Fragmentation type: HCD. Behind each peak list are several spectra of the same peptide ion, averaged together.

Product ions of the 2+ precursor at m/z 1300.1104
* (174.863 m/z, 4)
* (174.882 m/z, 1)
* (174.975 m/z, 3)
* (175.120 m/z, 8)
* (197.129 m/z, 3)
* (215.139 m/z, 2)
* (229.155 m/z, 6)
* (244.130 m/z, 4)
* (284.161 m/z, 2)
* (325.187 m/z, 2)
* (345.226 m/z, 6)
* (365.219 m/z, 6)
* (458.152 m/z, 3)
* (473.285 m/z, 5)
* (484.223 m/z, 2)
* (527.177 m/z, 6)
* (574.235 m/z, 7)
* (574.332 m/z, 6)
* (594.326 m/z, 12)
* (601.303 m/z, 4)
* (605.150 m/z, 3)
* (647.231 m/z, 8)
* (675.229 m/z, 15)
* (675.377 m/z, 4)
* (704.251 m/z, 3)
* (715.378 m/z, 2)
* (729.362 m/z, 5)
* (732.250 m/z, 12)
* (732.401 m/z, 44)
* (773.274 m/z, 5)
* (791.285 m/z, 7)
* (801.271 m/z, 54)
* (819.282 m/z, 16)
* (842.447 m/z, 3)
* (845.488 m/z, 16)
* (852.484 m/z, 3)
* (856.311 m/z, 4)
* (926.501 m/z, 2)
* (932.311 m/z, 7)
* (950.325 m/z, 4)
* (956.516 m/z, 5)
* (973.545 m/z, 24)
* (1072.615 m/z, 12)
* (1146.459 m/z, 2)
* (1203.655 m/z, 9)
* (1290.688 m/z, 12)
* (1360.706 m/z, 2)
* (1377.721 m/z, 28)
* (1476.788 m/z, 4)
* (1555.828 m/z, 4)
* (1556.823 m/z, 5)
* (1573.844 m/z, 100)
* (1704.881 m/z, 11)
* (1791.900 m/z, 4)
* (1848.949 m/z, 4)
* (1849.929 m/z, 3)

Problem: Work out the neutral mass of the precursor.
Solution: By the relation M = (m/z − 1.00728) × 2, M is 2598.206 Da.

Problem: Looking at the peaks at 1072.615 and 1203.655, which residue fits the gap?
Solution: The separation is 131.040, consistent with methionine (M) at residue mass 131.040.

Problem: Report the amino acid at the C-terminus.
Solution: Arginine, i.e. R.

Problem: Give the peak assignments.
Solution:
y1 175.12
internal-PV 197.13
internal-PVS 284.16
y3 345.23
y4 473.29
y5 574.33
internal-PVSSMV 601.30
y6 675.38
y7-NH3 715.38
y7 732.40
b7-NH3 791.29
y8 845.49
y9-NH3 956.52
y9 973.55
y10 1072.62
y11 1203.66
y12 1290.69
y13 1377.72
y14 1476.79
y15-H2O 1555.83
y15-NH3 1556.82
y15 1573.84
y16 1704.88
y17 1791.90
y18 1848.95
y18 isotope 1849.93

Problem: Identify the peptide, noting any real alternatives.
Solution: {"QYC[Carbamidomethyl]PVCGSMPVSSMVQIGTTQGLR": "99%"}

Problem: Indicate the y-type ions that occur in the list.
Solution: y1, y3, y4, y5, y6, y7, y8, y9, y10, y11, y12, y13, y14, y15, y16, y17 and y18.

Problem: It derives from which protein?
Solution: Protein FdhE (fdhE, P13024), residues 188 to 211.

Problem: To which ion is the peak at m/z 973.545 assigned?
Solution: It is y9 at m/z 973.545: the last 9 residues (QIGTTQGLR), charge 1+.